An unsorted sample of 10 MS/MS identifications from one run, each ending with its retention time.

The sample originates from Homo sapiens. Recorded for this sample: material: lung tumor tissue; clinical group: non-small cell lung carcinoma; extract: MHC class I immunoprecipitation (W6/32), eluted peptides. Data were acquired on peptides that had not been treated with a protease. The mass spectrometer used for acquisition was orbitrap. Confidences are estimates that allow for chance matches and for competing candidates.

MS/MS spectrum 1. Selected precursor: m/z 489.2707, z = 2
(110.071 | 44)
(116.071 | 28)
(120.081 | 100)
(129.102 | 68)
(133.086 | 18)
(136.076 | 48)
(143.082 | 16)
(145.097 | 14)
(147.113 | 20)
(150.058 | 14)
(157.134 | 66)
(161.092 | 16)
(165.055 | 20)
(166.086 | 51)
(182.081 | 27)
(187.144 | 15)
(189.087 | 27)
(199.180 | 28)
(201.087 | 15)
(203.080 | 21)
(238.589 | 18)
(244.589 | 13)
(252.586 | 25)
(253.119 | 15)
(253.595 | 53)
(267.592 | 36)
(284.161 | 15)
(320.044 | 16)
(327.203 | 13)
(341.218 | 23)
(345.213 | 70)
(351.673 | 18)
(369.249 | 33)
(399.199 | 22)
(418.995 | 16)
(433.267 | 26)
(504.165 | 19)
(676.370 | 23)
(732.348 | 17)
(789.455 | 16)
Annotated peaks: y3 at 345.21; y1-H2O at 129.10; b2 at 189.09; y6 at 676.37; y1 at 147.11; y7 at 789.46; a2 at 161.09; b3-H2O at 284.16; y3-H2O at 327.20
Putative peptide: STLMSLPTK
Posterior probability: 99%
tR = 44.2 min

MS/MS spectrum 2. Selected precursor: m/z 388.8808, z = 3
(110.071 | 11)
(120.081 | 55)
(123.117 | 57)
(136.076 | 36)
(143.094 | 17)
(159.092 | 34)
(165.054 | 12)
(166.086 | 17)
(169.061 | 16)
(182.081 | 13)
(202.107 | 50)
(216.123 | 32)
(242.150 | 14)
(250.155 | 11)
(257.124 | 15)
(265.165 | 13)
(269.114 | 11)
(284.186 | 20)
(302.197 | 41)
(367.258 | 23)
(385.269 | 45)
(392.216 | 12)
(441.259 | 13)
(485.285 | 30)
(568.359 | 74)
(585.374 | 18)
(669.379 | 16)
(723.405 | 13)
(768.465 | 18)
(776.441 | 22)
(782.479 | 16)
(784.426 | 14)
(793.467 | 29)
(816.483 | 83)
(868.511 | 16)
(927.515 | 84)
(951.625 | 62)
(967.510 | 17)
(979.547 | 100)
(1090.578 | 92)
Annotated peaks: y7 at 979.55; y8-NH3 at 1090.58; immonium Y at 136.08; immonium W at 159.09; y6 at 793.47; y6-NH3 at 776.44; b2-NH3 at 169.06; y1 at 182.08; y2 at 269.11
Putative peptide: GQWLRRVSY
Posterior probability: 99%
tR = 43.5 min

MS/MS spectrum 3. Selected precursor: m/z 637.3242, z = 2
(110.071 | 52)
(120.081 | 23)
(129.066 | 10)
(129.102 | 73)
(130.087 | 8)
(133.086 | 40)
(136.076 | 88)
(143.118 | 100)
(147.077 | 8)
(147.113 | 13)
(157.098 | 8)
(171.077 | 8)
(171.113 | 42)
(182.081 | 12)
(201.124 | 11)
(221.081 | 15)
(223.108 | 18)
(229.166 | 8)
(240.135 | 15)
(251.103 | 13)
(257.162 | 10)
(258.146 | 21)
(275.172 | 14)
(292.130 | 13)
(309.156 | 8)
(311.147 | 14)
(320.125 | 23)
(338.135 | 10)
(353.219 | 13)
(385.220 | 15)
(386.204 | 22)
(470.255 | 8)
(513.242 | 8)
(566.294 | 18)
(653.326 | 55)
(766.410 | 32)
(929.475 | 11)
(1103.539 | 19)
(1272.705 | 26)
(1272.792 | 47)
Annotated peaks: a2 at 143.12; immonium Y at 136.08; y1-H2O at 129.10; y5 at 653.33; b2 at 171.11; y6 at 766.41; internal SSY-H2O at 320.13; y3-NH3 at 386.20; b3 at 258.15; y9 at 1103.54; y4 at 566.29; internal SY-CO at 223.11; y3-H2O at 385.22; b3-H2O at 240.14; y2 at 275.17; internal YQ at 292.13; y1 at 147.11; internal SY at 251.10; internal IS at 201.12; y7 at 929.48; y2-H2O at 257.16; internal SSY at 338.14; y1-NH3 at 130.09
Putative peptide: AVSSYISYQQK
Posterior probability: 99%
tR = 34.3 min

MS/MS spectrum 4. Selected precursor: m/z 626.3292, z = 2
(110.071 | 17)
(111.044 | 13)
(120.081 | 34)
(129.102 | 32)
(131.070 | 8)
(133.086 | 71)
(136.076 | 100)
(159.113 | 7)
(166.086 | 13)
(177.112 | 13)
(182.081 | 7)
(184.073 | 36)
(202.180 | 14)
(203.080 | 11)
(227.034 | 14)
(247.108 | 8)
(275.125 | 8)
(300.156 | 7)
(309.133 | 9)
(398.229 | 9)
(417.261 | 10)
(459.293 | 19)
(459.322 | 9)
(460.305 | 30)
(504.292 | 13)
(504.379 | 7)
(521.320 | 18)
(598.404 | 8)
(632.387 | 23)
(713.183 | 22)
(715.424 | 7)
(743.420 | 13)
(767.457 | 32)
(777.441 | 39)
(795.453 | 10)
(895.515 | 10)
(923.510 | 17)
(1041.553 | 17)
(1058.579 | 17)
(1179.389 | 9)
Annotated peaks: immonium Y at 136.08; b6-H2O at 777.44; immonium F at 120.08; a6 at 767.46; b5 at 632.39; b7 at 923.51; b4 at 504.29; y1 at 166.09; b6 at 795.45; a7 at 895.52; b3 at 417.26; b6++ at 398.23
Putative peptide: RLFSKYQYF
Posterior probability: 99%
tR = 54.9 min

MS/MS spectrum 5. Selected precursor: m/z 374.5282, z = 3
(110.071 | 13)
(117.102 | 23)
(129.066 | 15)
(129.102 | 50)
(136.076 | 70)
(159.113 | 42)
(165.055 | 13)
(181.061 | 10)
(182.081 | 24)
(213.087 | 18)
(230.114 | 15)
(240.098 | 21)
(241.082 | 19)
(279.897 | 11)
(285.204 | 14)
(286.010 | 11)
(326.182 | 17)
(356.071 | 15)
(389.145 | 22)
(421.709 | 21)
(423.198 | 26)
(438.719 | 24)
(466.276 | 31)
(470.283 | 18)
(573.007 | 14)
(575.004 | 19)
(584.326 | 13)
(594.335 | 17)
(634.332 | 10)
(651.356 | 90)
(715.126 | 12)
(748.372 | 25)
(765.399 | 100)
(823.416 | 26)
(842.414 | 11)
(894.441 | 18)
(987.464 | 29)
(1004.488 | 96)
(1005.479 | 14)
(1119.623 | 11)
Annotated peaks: y6 at 765.40; y8-H2O at 1004.49; y5 at 651.36; immonium Y at 136.08; y3 at 466.28; y6-NH3 at 748.37; y1 at 182.08; y7-H2O++ at 438.72; y7 at 894.44; internal GQRK at 470.28; y5++ at 326.18; y4 at 594.34; y8-NH3 at 1005.48; internal RK at 285.20; y5-NH3 at 634.33
Putative peptide: VQENGQRKY
Posterior probability: 99%
tR = 13.0 min

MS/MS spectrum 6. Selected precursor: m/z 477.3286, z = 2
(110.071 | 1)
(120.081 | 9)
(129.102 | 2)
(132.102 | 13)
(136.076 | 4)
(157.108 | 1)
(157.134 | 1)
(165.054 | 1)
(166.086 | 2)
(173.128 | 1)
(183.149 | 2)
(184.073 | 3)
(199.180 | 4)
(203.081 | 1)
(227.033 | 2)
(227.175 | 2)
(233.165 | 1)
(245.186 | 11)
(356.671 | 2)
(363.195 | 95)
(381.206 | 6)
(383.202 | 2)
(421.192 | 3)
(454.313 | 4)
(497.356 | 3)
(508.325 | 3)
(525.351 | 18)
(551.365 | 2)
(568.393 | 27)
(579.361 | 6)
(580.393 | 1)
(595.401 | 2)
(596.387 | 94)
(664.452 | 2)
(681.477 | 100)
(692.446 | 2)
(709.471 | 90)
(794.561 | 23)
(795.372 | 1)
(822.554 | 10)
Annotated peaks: a7 at 681.48; b6 at 596.39; b7 at 709.47; a6 at 568.39; a8 at 794.56; b5 at 525.35; y1 at 132.10; y2 at 245.19; b8 at 822.55; b6-NH3 at 579.36; b4 at 454.31; a5 at 497.36; b5-NH3 at 508.33; b7-NH3 at 692.45; y2-H2O at 227.18
Putative peptide: RLLAAALLL
Posterior probability: 98%
tR = 81.2 min

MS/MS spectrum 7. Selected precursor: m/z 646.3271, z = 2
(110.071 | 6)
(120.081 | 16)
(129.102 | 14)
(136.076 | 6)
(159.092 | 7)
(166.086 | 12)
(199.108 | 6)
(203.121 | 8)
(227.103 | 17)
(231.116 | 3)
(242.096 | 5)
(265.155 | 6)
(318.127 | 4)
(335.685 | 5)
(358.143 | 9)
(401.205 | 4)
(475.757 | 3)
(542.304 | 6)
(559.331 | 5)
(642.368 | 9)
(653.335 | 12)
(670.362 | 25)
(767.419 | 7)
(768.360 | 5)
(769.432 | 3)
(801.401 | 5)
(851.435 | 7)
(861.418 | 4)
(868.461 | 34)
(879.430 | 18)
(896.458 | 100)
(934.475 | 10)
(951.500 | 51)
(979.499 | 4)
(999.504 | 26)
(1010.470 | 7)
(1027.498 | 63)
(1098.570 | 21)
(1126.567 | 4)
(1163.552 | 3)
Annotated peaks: b7 at 896.46; b8 at 1027.50; a7 at 868.46; a8 at 999.50; b5 at 670.36; a9 at 1098.57; b7-NH3 at 879.43; internal PE at 227.10; immonium F at 120.08; y1 at 166.09; b5-NH3 at 653.34; a5 at 642.37; internal PEM at 358.14; internal MV-CO at 203.12; b8-NH3 at 1010.47; b6 at 767.42; internal PE-CO at 199.11; b4 at 542.30; y2 at 265.16; b5++ at 335.69; b9 at 1126.57; internal MV at 231.12; y9 at 1163.55
Putative peptide: KQREQPEMVF
Posterior probability: 99%
tR = 46.9 min

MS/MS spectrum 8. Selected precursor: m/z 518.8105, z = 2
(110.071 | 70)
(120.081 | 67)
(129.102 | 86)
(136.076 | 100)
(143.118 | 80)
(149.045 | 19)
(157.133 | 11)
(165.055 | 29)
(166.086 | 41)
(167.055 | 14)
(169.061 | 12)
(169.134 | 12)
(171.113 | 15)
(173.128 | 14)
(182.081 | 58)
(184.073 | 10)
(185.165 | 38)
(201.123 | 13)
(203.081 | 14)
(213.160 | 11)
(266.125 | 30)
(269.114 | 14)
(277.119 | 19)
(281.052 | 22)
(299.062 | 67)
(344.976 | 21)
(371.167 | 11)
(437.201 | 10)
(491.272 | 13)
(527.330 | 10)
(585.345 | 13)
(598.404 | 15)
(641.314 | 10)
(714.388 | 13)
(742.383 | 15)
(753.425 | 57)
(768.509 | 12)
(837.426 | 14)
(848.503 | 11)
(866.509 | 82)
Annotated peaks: immonium Y at 136.08; y7 at 866.51; a2 at 143.12; y1 at 182.08; y6 at 753.43; b2 at 171.11; y2 at 269.11; b7 at 768.51; y7-H2O at 848.50; b5 at 527.33
Putative peptide: GIISRIKSY
Posterior probability: 99%
tR = 41.2 min

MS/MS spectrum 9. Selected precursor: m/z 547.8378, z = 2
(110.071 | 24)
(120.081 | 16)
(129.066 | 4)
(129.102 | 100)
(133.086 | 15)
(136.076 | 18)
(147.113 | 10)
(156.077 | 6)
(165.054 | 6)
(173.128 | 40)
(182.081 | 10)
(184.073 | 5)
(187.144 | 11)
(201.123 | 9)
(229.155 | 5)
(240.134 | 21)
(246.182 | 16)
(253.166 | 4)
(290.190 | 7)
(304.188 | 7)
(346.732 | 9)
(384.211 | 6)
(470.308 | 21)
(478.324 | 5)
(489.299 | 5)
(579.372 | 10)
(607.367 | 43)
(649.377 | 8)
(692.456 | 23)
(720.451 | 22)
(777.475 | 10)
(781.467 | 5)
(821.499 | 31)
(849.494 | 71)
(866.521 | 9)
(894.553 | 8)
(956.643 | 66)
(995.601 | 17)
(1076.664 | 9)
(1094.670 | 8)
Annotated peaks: b7 at 849.49; b5 at 607.37; a2 at 173.13; a7 at 821.50; immonium H at 110.07; a6 at 692.46; b6 at 720.45; b4 at 470.31; y2 at 246.18; a5 at 579.37; b2 at 201.12; y7 at 894.55; p at 1094.67; b5++ at 304.19; y2-NH3 at 229.16; b8++ at 489.30; y6 at 781.47
Putative peptide: SLLRHLEKV
Posterior probability: 99%
tR = 39.6 min

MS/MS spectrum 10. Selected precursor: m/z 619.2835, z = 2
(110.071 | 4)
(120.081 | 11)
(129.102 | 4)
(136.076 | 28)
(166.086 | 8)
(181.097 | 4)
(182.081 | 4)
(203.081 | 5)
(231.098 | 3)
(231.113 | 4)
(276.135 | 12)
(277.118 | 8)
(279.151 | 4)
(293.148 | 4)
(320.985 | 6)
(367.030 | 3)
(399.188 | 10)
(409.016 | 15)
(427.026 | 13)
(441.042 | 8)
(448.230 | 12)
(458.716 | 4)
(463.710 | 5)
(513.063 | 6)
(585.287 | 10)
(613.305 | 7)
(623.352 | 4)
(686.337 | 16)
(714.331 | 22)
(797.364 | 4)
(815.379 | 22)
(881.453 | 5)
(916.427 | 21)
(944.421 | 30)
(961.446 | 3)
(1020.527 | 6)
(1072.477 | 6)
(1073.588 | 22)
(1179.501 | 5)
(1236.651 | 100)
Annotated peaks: b7 at 944.42; immonium Y at 136.08; b5 at 714.33; b6 at 815.38; a7 at 916.43; a5 at 686.34; y2-H2O at 276.14; b3 at 448.23; immonium F at 120.08; b4 at 585.29; b6-H2O++ at 399.19; y1 at 166.09; y2-NH3 at 277.12; b8 at 1072.48; b7-H2O++ at 463.71; b4++ at 293.15; immonium H at 110.07; b6-H2O at 797.36
Putative peptide: YQRHETEQF
Posterior probability: 99%
tR = 23.5 min